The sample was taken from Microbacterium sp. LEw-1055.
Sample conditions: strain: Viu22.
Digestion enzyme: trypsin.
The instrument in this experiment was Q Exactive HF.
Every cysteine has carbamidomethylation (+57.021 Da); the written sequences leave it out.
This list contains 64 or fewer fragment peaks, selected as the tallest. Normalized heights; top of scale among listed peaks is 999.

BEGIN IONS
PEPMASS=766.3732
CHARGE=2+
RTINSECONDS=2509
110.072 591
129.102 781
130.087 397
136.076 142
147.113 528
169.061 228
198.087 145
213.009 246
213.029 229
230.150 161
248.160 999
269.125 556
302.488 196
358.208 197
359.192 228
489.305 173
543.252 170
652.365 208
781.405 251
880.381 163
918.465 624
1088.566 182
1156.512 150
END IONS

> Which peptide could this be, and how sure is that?
1) EGGAEGIHEYLQTK: 99%

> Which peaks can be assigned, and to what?
y1 147.113, y2 248.160, y4 489.305, y5 652.365, y6 781.405, y7 918.465, y9 1088.566, b9 880.381, b11 1156.512, y1-H2O 129.102, y1-NH3 130.087, y2-H2O 230.150, y3-H2O 358.208, y3-NH3 359.192, b2-H2O 169.061, int(IHEY) 543.252, imm. H 110.072, imm. Y 136.076

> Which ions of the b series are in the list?
b9 and b11.

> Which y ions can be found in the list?
y1, y2, y4, y5, y6, y7 and y9.

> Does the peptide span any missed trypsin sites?
Count: 0.